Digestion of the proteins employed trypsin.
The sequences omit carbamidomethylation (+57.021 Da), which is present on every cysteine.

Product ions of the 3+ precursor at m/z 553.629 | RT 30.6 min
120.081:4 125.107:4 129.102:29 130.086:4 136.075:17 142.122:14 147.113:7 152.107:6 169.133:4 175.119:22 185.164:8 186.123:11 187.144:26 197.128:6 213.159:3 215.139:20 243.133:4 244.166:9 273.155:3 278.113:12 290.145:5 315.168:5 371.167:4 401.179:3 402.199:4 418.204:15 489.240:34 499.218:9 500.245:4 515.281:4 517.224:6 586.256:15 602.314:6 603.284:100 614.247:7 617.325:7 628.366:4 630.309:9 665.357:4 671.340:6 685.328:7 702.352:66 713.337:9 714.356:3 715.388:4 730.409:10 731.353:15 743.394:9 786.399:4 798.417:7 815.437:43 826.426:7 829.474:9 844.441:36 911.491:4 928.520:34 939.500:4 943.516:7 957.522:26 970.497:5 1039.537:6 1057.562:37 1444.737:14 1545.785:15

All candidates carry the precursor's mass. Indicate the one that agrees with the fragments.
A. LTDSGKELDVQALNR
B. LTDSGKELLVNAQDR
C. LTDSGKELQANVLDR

B, i.e. LTDSGKELLVNAQDR.

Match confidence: high
Fragment annotation: y1 175.119; LV-CO internal 185.164; GK internal 186.123; a2 187.144; b2-H2O 197.128; LV internal 213.159; b2 215.139; EL internal 243.133; SGK internal 273.155; y2 290.145; GKE internal 315.168; y3-NH3 401.179; SGKE internal 402.199; y3 418.204; y4 489.240; y5-NH3 586.256; b6 602.314; y5 603.284; y12 2+ 665.357; y6-NH3 685.328; y6 702.352; y13-NH3 2+ 714.356; b7 731.353; y7-NH3 798.417; y7 815.437; b8-H2O 826.426; b8 844.441; y8-NH3 911.491; y8 928.520; b9 957.522; y9 1057.562; y13 1444.737; y14 1545.785